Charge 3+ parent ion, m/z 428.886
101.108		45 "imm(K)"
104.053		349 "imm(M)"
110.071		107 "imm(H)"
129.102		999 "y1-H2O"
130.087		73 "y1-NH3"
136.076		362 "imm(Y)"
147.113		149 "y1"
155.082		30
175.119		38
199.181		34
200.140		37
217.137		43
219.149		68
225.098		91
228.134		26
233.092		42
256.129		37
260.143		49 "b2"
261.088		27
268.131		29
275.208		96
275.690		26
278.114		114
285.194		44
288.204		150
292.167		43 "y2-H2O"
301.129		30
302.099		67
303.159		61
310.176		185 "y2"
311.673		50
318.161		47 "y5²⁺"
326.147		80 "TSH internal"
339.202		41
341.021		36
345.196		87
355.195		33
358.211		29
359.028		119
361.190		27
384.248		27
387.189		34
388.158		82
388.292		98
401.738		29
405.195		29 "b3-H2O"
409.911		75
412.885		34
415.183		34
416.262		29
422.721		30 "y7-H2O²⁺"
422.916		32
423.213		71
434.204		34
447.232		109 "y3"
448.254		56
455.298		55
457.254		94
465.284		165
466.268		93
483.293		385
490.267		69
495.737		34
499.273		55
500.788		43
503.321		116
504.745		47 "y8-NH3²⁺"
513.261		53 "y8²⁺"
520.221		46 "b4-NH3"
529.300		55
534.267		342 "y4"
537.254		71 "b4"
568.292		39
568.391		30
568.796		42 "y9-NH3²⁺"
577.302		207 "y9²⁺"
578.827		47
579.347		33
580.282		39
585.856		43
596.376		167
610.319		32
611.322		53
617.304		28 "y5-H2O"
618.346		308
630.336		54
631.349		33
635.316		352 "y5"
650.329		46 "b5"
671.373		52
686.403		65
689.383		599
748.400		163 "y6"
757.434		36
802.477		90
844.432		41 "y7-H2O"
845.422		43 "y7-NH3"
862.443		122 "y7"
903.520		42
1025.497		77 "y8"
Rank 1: MKYNLTSHYK
Estimated probability: 99%
Calculated monoisotopic mass: 1283.6332 Da
Share of listed intensity explained: 46%
Bonds covered: 9 of 9
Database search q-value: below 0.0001
Protein: Anthranilate synthase component 1 (Celly_0544, F0RA50)
Location: 1-10
Organism: Cellulophaga lytica
Neutral mass: 1283.636 Da
Order not fixed by the main ion series: none
Likely also present: KVGPTIADDIKK (3+, m/z 428.92): y2 275.208, b3 285.194, y3 388.292, b5 483.293, y4 503.321, b6 596.376, y5 618.346, y6 689.383, y8 903.520

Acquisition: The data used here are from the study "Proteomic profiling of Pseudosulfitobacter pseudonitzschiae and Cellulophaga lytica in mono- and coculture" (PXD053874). The study's record names Cellulophaga lytica and Pseudosulfitobacter pseudonitzschiae. Sample conditions: material: cells from agar colonies; medium: RMAR agar (1.2% agar). Cleavage enzyme: trypsin. Instrument: Orbitrap Exploris 480 (fragmentation by HCD).